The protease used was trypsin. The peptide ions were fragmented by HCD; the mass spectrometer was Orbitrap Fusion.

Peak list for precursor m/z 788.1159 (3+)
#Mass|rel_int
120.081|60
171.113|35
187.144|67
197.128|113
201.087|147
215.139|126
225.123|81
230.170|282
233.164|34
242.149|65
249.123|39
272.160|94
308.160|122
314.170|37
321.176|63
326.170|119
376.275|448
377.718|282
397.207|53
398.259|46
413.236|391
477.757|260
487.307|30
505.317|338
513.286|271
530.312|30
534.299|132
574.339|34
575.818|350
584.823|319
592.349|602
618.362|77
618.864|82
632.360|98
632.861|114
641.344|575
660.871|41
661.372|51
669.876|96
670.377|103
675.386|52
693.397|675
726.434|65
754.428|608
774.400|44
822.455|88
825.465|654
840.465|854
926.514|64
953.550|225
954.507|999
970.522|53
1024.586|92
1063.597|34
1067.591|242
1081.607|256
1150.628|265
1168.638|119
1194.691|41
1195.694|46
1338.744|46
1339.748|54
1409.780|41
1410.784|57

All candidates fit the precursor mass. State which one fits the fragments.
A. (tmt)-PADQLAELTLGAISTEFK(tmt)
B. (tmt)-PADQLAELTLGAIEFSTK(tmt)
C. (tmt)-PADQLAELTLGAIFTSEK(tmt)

C. How many b and y ions does each candidate match? 16 for A, 16 for B and 19 for C.

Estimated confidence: secure, 99%
Annotation:
y1	376.28
y2	505.32
y3	592.35
y4	693.40
y5	840.47
y6	953.55
y7	1024.59
y8	1081.61
y9	1194.69
b2	398.26
b3	513.29
b4	641.34
b5	754.43
b6	825.47
b7	954.51
b8	1067.59
b9	1168.64
b11	1338.74
b12	1409.78
y2-H2O	487.31
y3-H2O	574.34
y4-H2O	675.39
y5-H2O	822.46
y8-H2O	1063.60
b9-H2O	1150.63
a5	726.43
a7	926.51
int. LG	171.11
int. LT-CO	187.14
int. LT-H2O	197.13
int. AE	201.09
int. LT	215.14
int. QL	242.15
int. FT	249.12
int. TLG	272.16
int. LAE	314.17
imm. F	120.08
whole tag	230.17
y9 M+1	1195.69
b11 M+1	1339.75
b12 M+1	1410.78